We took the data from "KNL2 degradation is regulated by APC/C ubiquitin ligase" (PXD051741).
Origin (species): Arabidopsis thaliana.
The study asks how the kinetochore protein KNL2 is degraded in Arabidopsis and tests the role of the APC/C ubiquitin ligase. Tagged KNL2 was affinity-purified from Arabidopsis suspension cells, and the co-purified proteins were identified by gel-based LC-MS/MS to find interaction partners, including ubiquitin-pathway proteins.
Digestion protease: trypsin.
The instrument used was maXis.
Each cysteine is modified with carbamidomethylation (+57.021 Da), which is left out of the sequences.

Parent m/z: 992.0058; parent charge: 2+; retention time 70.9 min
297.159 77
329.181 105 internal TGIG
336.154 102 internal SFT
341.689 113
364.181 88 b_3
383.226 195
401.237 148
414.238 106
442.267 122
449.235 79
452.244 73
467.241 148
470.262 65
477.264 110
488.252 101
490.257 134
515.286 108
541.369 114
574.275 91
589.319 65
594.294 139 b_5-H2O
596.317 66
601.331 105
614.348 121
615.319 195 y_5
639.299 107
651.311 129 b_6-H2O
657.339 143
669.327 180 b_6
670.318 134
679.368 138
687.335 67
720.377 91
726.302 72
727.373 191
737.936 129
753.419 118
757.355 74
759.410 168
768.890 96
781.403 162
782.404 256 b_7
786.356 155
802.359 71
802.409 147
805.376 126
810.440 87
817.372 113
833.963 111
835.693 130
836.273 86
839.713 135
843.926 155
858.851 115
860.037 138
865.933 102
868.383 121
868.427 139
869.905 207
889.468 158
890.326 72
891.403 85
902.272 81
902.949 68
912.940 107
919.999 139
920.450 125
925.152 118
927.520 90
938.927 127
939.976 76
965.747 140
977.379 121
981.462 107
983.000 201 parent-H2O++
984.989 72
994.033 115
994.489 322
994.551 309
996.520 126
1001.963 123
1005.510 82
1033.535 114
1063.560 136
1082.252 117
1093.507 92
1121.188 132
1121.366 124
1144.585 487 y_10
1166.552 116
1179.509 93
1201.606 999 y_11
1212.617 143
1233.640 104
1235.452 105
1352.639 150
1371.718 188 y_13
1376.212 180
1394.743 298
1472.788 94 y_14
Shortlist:
* LYSFTGIGTLESVFASYK (fairly high)
PTMs: none
Molecular formula: C94H139N19O28
Calculated mass: 1982.0037 Da
Explained intensity: 23%
Precursor neutral mass: 1981.997 Da